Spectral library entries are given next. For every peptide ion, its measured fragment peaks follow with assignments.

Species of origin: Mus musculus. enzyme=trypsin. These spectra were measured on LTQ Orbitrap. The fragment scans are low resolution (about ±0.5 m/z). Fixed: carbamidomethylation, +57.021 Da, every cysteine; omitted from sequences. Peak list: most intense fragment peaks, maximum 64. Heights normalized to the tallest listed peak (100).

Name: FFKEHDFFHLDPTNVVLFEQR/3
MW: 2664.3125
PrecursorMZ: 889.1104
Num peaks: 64
579.40 12 y4
618.74 20
661.25 13
674.89 24 b10^2
675.67 19
692.41 25 y5
723.25 12
724.48 15
732.47 100 b11^2
733.12 70
791.37 54 y6
792.51 18 y6 13C
804.41 19 b6
831.86 16
837.14 14
862.51 79
863.20 24
866.27 15
867.67 14
868.27 13
870.93 25
872.91 16
873.78 13
876.80 31
877.71 14
879.02 16
879.85 25
914.68 12
929.07 20
931.51 16 y15^2
932.15 12
938.13 41 b15^2
960.01 16
961.20 15
987.84 29 b16^2
989.15 14 y16^2
1004.76 17 y8
1005.67 13 y8 13C
1009.59 14
1010.63 12
1043.93 14
1044.77 17
1054.66 13
1057.75 26 y17^2
1058.71 11
1063.12 12
1111.62 14
1117.74 16 b18^2
1118.75 15
1122.43 24 y18^2
1168.86 20
1174.79 13
1175.81 15
1182.00 12
1182.80 14
1185.94 11
1202.13 26
1202.82 100 y10
1203.77 41 y10 13C
1225.89 24
1317.59 31 y11
1318.77 12 y11 13C
1463.75 29 b11
1464.69 14 b11 13C
Posterior probability: 0.99

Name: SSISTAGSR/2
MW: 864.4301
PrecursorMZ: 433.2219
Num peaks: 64
147.11 4 a2
175.02 22 b2 or y1
201.08 4
216.09 4
262.31 6 y2
269.94 24
288.03 11 b3
304.34 6
317.61 6
319.16 33 y3
320.34 4
321.09 9
323.10 6
328.20 9
337.27 5
343.31 6
344.05 8
345.15 5
346.31 16 y7^2
357.24 4 b4-18
359.76 6
361.55 10
362.47 5
370.27 6
374.46 7
375.30 10 b4
379.45 5
389.20 6
390.32 26 y4
397.43 9
398.25 6
399.66 4
400.75 7
401.43 5
405.41 5
406.32 4
407.14 4
414.25 21
415.30 100
416.13 22
417.15 6
417.91 6
421.27 6
423.47 35
424.25 58 precursor-18^2
424.95 23
426.06 4
439.98 7
458.06 5
476.16 5 b5
490.77 7
491.38 20 y5
511.23 5
529.21 10 b6-18
542.41 15
547.27 14 b6
577.91 11
578.51 79 y6
579.38 12 y6 13C
618.49 4
634.43 4
648.40 9
691.42 36 y7
692.53 7 y7 13C
Posterior probability: 0.99